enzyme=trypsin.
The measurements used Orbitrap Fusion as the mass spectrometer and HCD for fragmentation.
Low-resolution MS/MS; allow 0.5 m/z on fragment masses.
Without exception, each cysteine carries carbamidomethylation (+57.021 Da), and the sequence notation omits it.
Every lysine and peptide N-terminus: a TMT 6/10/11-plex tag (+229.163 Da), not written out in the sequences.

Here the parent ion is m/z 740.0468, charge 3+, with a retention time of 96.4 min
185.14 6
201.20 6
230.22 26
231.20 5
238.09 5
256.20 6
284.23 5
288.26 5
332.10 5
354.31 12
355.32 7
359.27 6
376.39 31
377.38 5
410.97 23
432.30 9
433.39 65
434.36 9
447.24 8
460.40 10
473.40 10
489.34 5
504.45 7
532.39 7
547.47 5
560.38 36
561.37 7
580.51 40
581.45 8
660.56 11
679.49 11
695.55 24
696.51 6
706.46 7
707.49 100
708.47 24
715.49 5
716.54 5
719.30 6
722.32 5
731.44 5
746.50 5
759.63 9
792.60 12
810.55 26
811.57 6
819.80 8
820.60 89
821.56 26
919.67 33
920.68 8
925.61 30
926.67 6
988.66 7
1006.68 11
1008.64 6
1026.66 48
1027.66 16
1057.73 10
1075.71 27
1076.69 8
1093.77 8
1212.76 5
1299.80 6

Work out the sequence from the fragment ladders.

Precursor m/z = 740.0468, charge = 3+, neutral mass = 2217.119 Da.

From a start of water plus a proton (19.018), the y ions read from the C-terminal end:
y1 376.39: +357.37 = K(+229.16)
y2 433.39: +57.00 = G
y3 580.51: +147.12 = F
y4 695.55: +115.04 = D
y5 810.55: +115.00 = D
y6 925.61: +115.06 = D
y7 1026.66: +101.05 = T
y 1212.76: +186.10 = tentatively W, or A + D, or E + G, or S + V, order unknown
y 1299.80: +87.04 = S
Between the last y ion and the whole peptide (MH+): 918.33 = a gap that this step does not resolve

b ladder, read from the N-terminal end, beginning with a proton (1.007):
b2 432.30: +431.29 = tentatively A + M, or D + S, or T + T, after taking off the terminal +229.16, order unknown
b3 560.38: +128.08 = Q
b4 707.49: +147.11 = F
b5 820.60: +113.11 = L/I
b6 919.67: +99.07 = V
b7 1006.68: +87.01 = S
b8 1093.77: +87.09 = S

The complement of y 1026.66 lies 98.70 from b 1093.77: V

What the steps support is <gap 431.29>QFLVSSVTDDDFGK; they leave the rest open. L = Leu or Ile.

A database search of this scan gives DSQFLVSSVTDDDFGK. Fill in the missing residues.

Gap 431.29 -> (tmt)-DS (431.222)
Calculated mass 2217.121 Da; observed 2217.119 Da.

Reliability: 99%
Interpreted peaks: y1 376.39; y2 433.39; y3 580.51; y4 695.55; y5 810.55; y6 925.61; y7 1026.66; y9 1212.76; y10 1299.80; b2 432.30; b3 560.38; b4 707.49; b4^2 354.31; b5 820.60; b5^2 410.97; b6 919.67; b6^2 460.40; b7 1006.68; b8 1093.77; b8^2 547.47; y7-H2O 1008.64; b7-H2O 988.66; b8-H2O 1075.71; a3 532.39; a4 679.49; a5 or y5-H2O 792.60; y1 isotope 377.38; y2 isotope 434.36; b3 isotope 561.37; y3 isotope 581.45; y4 isotope 696.51; b4 isotope 708.47; y5 isotope 811.57; b5 isotope 821.56; b6 isotope 920.68; y6 isotope 926.67; y7 isotope 1027.66; b8-H2O isotope 1076.69